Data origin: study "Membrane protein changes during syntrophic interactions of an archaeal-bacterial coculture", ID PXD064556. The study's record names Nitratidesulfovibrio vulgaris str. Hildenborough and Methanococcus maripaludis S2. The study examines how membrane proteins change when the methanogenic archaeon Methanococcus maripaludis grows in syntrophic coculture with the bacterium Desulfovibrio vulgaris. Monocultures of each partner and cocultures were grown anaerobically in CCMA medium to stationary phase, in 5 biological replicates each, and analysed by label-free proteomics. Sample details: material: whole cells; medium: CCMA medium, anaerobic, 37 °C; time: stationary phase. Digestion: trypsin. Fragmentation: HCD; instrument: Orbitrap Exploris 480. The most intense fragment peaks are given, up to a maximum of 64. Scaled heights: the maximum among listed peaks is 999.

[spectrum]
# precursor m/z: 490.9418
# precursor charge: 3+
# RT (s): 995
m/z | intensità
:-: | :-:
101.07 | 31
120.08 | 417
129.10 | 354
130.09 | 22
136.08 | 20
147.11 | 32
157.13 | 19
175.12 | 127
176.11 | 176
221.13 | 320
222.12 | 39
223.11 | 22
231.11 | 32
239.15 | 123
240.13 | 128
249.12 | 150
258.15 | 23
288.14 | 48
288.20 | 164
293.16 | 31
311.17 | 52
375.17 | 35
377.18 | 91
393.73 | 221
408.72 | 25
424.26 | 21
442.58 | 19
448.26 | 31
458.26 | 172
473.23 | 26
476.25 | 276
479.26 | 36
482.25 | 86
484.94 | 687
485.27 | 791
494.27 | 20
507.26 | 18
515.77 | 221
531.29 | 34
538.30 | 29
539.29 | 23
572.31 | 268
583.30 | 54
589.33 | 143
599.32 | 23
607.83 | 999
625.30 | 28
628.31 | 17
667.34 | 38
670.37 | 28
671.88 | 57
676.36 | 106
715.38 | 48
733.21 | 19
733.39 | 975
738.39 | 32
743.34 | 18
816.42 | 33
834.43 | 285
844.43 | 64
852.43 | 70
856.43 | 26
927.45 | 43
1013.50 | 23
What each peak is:
m/z 101.07: a1
m/z 175.12: y1
m/z 239.15: b2-H2O
m/z 240.13: b2-NH3
m/z 288.20: y2
m/z 311.17: b3-NH3
m/z 393.73: y6^2+
m/z 424.26: b4-NH3
m/z 448.26: y11^3+
m/z 458.26: y7^2+
m/z 484.94: precursor-H2O^3+
m/z 485.27: precursor-NH3^3+
m/z 507.26: y8-NH3^2+
m/z 515.77: y8^2+
m/z 531.29: y4
m/z 538.30: b5-H2O
m/z 572.31: y9^2+
m/z 583.30: b10-H2O^2+
m/z 599.32: y10-NH3^2+
m/z 607.83: y10^2+
m/z 667.34: b6-H2O
m/z 670.37: y5-NH3
m/z 671.88: y11^2+
m/z 1013.50: y8-NH3
Best candidate: QKALDEVRNEIR, firm
Modifications: none
Elemental formula: C61H107N21O21
Precursor error: +5.8 ppm
Explained intensity: 51%
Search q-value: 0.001
Protein: Periplasmic chaperone PpiD (DVU_1065, Q72D64)
Taxon: Nitratidesulfovibrio vulgaris
Precursor neutral mass: 1469.804 Da
Another precursor seems to contribute: FTGSIVSDR (2+), giving b2 249.12, y3 377.18, y4 476.25, y5 589.33, y6 676.36, y7 733.39, y8 834.43